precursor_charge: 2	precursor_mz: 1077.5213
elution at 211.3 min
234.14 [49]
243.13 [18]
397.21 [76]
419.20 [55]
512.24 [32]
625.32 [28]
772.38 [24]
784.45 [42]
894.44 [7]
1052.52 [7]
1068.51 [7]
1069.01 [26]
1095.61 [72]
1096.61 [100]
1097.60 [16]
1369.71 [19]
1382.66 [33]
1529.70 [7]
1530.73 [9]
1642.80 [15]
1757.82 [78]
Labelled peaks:
ion	m/z
y2	234.14
y3	397.21
b3	419.20
y4	512.24
y5	625.32
y6	772.38
b7	894.44
b9	1052.52
precursor-H2O^2	1068.51
precursor-NH3^2	1069.01
b12	1382.66
b13	1529.70
b14	1642.80
b15	1757.82
Call: RFDQFSLSAC(cam)GLFLDYSK (confidence 0.90)
PTMs: carbamidomethylation on C10; Calculated mass: 2153.0252 Da; Mass error: +1.3 ppm; Measured neutral mass: 2153.028 Da; Stretches of unproven order: R1-D3, Q4-L7, S8-A9, C10-L12, S17-K18

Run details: The sample material stems from Pseudomonas putida KT2440. Sample conditions: strain: PaW85 (KT2440 isogenic); material: whole cells; genotype: rluA deletion; medium: M9 glucose + casamino acids; time: mid-log phase. Cleaved with trypsin. What were the spectra measured on? LTQ Orbitrap XL.